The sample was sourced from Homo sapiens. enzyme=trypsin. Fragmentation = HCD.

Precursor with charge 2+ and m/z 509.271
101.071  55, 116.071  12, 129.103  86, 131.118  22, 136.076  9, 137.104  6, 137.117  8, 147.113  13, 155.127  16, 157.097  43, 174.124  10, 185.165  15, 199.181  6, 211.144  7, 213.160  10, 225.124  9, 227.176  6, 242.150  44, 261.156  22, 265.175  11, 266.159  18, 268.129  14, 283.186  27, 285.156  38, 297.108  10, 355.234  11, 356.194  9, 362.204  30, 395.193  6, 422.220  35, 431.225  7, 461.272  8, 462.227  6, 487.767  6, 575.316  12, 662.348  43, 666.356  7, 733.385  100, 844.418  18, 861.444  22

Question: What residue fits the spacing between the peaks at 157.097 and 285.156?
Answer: Gap of 128.059 observed, consistent with residue mass 128.059 for glutamine (Q).

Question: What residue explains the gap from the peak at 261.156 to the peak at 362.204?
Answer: The residue mass of threonine (T) is 101.048, which matches the gap of 101.048.

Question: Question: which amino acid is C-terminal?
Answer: K, that is, lysine.

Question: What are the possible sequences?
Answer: [Carbamyl]-LQASNVTNK, 0.99

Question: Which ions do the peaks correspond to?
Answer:
101.07,Imm-Q
129.10,a1
147.11,y1
157.10,b1
261.16,y2
268.13,b2-NH3
285.16,b2
356.19,b3
362.20,y3
422.22,y8-H2O²⁺
431.23,y8²⁺
461.27,y4
575.32,y5
662.35,y6
733.39,y7
844.42,y8-NH3
861.44,y8

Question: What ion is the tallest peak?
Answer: What appears at m/z 733.385 is y7, namely the last 7 residues (ASNVTNK), charge 1+.

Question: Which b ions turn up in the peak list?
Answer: b1, b2 and b3.

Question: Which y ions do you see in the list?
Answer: y1, y2, y3, y4, y5, y6, y7 and y8.

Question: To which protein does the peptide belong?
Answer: RNA-binding protein Raly (RALY, Q9UKM9), residues 5 to 13.